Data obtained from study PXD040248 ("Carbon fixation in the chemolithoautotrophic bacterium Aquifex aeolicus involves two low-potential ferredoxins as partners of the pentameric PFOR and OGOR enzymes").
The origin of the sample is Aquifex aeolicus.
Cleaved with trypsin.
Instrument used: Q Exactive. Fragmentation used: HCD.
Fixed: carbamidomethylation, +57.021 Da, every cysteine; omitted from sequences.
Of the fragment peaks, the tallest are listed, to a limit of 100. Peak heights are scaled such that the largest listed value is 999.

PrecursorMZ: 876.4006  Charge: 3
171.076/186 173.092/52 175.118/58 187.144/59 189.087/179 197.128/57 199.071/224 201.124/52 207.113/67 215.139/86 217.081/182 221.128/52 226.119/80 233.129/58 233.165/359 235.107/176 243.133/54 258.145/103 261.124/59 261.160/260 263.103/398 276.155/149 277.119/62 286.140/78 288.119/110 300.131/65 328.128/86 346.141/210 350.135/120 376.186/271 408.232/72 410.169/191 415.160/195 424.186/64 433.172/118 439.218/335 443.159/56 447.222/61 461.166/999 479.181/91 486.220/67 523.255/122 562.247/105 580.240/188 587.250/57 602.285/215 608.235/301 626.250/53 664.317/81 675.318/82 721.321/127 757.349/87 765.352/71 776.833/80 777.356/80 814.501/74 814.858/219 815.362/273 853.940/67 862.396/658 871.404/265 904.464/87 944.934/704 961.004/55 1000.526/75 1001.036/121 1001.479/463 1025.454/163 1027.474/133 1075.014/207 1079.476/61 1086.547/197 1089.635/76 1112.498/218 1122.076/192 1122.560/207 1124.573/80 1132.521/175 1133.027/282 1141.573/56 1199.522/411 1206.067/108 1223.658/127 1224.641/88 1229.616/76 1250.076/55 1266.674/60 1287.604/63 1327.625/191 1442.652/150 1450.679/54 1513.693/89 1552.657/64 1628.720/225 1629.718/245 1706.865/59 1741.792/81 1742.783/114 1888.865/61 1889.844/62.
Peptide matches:
  ESFDFIFIDADKSSYPYYYEK | 99%
Modified residues: none
Theoretical neutral mass: 2626.1792 Da
Share of listed intensity explained: 72%
Bond coverage: 18 of 20
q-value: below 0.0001
Protein match: O-methyltransferase (omt, O67476)
Residues: 129-149
Protein's organism: Aquifex aeolicus
Order taken from the database: E1-S2, E20-K21
Fragment assignments: [(276.155, "y2"), (439.218, "y3"), (602.285, "y4"), (765.352, "y5"), (862.396, "y6"), (1025.454, "y7"), (1112.498, "y8"), (1199.522, "y9"), (1327.625, "y10"), (664.317, "y10++"), (1442.652, "y11"), (1513.693, "y12"), (757.349, "y12++"), (1628.720, "y13"), (814.858, "y13++"), (1741.792, "y14"), (871.404, "y14++"), (1888.865, "y15"), (944.934, "y15++"), (1001.479, "y16++"), (1075.014, "y17++"), (1132.521, "y18++"), (1206.067, "y19++"), (217.081, "b2"), (479.181, "b4"), (626.250, "b5"), (258.145, "y2-H2O"), (199.071, "b2-H2O"), (346.141, "b3-H2O"), (461.166, "b4-H2O"), (608.235, "b5-H2O"), (721.321, "b6-H2O"), (189.087, "a2"), (207.113, "internal SF-CO"), (233.129, "internal YP-CO"), (233.165, "internal FI-CO"), (235.107, "internal SF"), (261.124, "internal YP"), (261.160, "internal FI"), (263.103, "internal FD"), (350.135, "internal SFD"), (376.186, "internal DFI"), (408.232, "internal FIF"), (410.169, "internal FDF"), (424.186, "internal YPY"), (447.222, "internal FIDA"), (523.255, "internal FDFI"), (587.250, "internal YPYY"), (815.362, "y13++ 13C"), (1133.027, "y18++ 13C"), (1629.718, "y13 13C"), (1742.783, "y14 13C")]